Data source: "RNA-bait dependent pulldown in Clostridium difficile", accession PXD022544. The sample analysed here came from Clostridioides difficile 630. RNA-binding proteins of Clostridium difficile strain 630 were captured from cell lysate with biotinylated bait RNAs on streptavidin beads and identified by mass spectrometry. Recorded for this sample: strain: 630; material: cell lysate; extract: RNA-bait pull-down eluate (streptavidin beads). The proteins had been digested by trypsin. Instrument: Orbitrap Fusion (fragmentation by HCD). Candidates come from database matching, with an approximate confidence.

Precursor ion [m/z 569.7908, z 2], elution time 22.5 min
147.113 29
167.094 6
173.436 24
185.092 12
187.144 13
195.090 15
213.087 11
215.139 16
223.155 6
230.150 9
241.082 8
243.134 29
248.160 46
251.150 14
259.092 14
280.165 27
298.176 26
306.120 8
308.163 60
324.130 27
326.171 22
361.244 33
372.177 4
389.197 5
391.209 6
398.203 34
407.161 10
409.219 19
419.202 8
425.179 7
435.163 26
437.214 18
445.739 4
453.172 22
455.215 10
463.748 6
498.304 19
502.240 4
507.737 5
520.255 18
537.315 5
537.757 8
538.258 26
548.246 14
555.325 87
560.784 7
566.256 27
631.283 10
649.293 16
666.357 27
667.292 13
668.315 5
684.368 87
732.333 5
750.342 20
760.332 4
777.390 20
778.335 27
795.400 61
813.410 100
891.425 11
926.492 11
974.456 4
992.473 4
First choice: (-17.03)-QTIEEGHLTK (firm, 99%)
Monoisotopic mass: 1137.5666 Da | Precursor mass error: +0.4 ppm | Share of listed intensity explained: 76% | Backbone bonds with an ion: 8 of 9 | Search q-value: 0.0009 | Source protein: ATP-dependent RNA helicase CshA (CD630_07610, Q189V7) | Location: 391-400 | Residues the ladder does not order: Q1-T2
Ion assignments:
147.113 29 y1
167.094 6 none
173.436 24 none
185.092 12 a2
187.144 13 internal-TI-CO
195.090 15 none
213.087 11 b2
215.139 16 internal-TI
223.155 6 internal-HL-CO
230.150 9 y2-H2O
241.082 8 internal-EE-H2O
243.134 29 internal-IE
248.160 46 y2
251.150 14 internal-HL
259.092 14 internal-EE
280.165 27 none
298.176 26 a3
306.120 8 internal-EGH-H2O
308.163 60 b3-H2O
324.130 27 internal-EGH
326.171 22 b3
361.244 33 y3
372.177 4 internal-IEE
389.197 5 none
391.209 6 none
398.203 34 y7-H2O^2
407.161 10 none
409.219 19 internal-GHLT
419.202 8 none
425.179 7 none
435.163 26 none
437.214 18 internal-EGHL
445.739 4 none
453.172 22 internal-EEGH
455.215 10 b4
463.748 6 y8^2
498.304 19 y4
502.240 4 none
507.737 5 none
520.255 18 none
537.315 5 y5-H2O
537.757 8 none
538.258 26 none
548.246 14 none
555.325 87 y5
560.784 7 precursor-H2O^2
566.256 27 none
631.283 10 none
649.293 16 none
666.357 27 y6-H2O
667.292 13 none
668.315 5 none
684.368 87 y6
732.333 5 none
750.342 20 a7
760.332 4 b7-H2O
777.390 20 none
778.335 27 b7
795.400 61 y7-H2O
813.410 100 y7
891.425 11 b8
926.492 11 y8
974.456 4 b9-H2O
992.473 4 b9